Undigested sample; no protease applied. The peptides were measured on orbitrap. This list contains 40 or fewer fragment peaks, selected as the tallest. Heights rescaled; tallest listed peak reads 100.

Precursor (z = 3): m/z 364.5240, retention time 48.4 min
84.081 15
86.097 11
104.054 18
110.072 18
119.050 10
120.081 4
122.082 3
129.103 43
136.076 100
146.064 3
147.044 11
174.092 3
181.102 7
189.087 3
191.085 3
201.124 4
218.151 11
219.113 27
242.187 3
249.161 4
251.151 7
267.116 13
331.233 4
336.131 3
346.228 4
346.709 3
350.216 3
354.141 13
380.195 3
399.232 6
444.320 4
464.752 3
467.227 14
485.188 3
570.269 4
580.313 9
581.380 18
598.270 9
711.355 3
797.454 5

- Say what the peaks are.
  218.151 -> y2 +KA | 331.233 -> y3 +L | 444.320 -> y4 +L | 581.380 -> y5 +H | 797.454 -> y7 +SE | 399.232 -> y7 2+ | 464.752 -> y8 2+ +M | 201.124 -> y2-NH3 | 346.709 -> y6-H2O 2+ | 267.116 -> a2 | 242.187 -> internal LK | 251.151 -> internal HL | 336.131 -> internal SEH-H2O | 354.141 -> internal SEH | 380.195 -> internal EHL | 467.227 -> internal SEHL | 84.081 -> K-NH3 immonium | 86.097 -> L/I immonium | 104.054 -> M immonium | 110.072 -> H immonium | 136.076 -> Y immonium

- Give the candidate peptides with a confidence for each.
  {"YMSEHLLKA": 0.99}

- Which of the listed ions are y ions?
  y2, y3, y4, y5, y7 and y8.

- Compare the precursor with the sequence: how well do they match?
  m/z calculated: 364.5233. Resulting error: +1.9 ppm.

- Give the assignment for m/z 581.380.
  mz=581.380; ion=y5; description=the last 5 residues (HLLKA), charge 1+